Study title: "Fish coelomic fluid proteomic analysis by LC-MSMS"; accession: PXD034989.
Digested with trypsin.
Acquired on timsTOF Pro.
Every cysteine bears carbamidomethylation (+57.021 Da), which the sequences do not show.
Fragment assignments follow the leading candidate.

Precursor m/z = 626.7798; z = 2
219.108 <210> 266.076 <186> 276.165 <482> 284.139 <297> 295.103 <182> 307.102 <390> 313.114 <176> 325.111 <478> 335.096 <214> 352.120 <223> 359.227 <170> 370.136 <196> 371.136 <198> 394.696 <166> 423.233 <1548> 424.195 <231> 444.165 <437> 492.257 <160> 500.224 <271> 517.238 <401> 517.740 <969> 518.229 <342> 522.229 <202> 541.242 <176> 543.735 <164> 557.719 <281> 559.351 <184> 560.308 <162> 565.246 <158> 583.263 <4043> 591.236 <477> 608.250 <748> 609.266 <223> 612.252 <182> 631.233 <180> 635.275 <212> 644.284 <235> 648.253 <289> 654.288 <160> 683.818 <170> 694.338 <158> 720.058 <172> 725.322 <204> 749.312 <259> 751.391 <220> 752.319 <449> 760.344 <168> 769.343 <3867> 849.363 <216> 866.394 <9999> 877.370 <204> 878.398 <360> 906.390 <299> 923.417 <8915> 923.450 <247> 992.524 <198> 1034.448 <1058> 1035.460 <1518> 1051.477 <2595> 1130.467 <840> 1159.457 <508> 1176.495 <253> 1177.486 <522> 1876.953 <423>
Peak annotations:
y2 276.165
internal-PW 284.139
b3-NH3 313.114
b4-NH3 370.136
y3 423.233
internal-PWC 444.165
y8-H2O++ 517.238
y4-H2O 565.246
y4 583.263
internal-PWCF 591.236
y5-NH3 752.319
y5 769.343
y6-NH3 849.363
y6 866.394
y7-NH3 906.390
y7 923.417
y8-NH3 1034.448
y8 1051.477
Best candidate: SNQGPWCFTR
Probability: 0.99
Elemental formula: C54H77N17O16S
Error: -0.4 ppm
Intensity explained: 71%
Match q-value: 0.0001
Precursor neutral mass: 1251.545 Da
Order not shown by the fragments: S1-N2, T9-R10